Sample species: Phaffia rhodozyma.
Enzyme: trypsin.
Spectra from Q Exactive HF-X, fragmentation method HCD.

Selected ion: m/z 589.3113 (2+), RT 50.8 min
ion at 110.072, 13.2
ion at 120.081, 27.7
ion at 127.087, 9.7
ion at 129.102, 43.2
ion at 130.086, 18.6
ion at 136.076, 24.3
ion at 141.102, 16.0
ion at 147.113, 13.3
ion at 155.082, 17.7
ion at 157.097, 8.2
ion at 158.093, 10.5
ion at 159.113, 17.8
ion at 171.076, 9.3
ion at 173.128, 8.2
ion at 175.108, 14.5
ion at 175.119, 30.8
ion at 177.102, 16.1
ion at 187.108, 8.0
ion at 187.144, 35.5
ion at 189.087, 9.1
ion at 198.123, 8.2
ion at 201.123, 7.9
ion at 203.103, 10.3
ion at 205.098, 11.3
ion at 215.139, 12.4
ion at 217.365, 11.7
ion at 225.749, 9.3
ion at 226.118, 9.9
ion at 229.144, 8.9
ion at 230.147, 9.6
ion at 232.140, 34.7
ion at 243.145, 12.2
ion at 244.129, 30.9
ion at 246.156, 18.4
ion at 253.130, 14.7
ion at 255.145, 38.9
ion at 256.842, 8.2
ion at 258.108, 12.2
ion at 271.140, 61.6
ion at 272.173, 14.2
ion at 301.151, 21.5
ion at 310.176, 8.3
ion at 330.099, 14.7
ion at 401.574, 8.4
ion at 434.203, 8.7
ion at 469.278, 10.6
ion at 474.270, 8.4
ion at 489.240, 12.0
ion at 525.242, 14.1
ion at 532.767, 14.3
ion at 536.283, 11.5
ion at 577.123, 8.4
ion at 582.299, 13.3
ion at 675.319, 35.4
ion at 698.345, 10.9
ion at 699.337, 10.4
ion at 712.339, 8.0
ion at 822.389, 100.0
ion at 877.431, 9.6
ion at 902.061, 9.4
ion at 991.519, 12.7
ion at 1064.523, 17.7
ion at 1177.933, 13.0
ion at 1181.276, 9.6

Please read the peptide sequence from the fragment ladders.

The uncharged mass of the precursor at m/z 589.3113 (2+) is 1176.608 Da.

y ladder as read from the C-terminus, with water plus a proton (19.018) as the base:
y1 175.119: +156.101 = R
y2 246.156: +71.037 = A
y4 489.240: +243.084 = a gap, perhaps D + Q, or E + N, or G + W
y5 675.319: +186.079 = W
y6 822.389: +147.070 = F
y? 1064.523: +242.134 = a gap, perhaps E + L/I, or K + N
Subtract the last y ion from the whole peptide (MH+): 113.09 = L/I

Combined: L<242.134>FW<243.084>AR. These steps give only the mass of each gap. Read L as L or I.

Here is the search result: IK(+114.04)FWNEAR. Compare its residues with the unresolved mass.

242.134 = K(+114.04) (calculated 242.138)
243.084 = NE (calculated 243.086)
Calculated mass 1176.604 Da; observed 1176.608 Da.

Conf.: 99%
Peaks accounted for: {"immonium F": 120.081, "y1-NH3+": 158.093, "y1+": 175.119, "y2+": 246.156, "y4+": 489.240, "y7++": 532.767, "y5+": 675.319, "y6+": 822.389, "y7+": 1064.523}